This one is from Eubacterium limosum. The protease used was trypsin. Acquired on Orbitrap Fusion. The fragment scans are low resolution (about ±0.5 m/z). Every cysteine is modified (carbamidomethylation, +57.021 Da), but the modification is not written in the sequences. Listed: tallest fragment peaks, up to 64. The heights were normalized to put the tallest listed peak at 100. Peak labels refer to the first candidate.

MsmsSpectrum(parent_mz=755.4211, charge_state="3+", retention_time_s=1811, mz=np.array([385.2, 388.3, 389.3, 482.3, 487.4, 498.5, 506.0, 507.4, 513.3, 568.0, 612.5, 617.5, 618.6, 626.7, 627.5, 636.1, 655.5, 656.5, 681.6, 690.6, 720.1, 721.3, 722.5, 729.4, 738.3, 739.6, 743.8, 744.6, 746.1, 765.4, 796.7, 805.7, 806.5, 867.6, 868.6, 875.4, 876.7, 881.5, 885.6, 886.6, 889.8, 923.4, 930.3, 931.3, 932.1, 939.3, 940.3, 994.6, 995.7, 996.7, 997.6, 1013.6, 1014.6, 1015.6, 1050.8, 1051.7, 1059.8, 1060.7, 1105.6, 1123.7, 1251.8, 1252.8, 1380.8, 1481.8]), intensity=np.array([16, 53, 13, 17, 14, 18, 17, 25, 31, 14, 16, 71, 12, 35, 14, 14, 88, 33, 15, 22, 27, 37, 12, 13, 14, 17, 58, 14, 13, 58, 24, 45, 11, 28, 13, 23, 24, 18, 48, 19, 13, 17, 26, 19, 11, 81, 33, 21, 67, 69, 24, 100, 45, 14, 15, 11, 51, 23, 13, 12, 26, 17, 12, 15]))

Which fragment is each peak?
388.3 y3, 487.4 y4, 655.5 y6, 885.6 y8, 1013.6 y9, 507.4 y9(2+), 636.1 y12(2+), 876.7 y17(2+), 385.2 b4, 513.3 b5, 881.5 b9, 994.6 b10, 1251.8 b13, 626.7 b13(2+), 690.6 b14(2+), 805.7 b16(2+), 889.8 b18(2+), 939.3 b19(2+), 995.7 b20(2+), 1059.8 b21(2+), 739.6 y7-17, 568.0 b12-18(2+), 617.5 b13-18(2+), 681.6 b14-18(2+), 746.1 b15-18(2+), 796.7 b16-18(2+), 930.3 b19-18(2+), 1050.8 b21-18(2+), 867.6 y17-18(2+) or y8-18, 389.3 y3 isotope, 656.5 y6 isotope, 886.6 y8 isotope, 1014.6 y9 isotope, 1252.8 b13 isotope

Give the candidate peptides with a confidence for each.
1) GDVLKPGDVIGTVQETPAVLQK [0.99]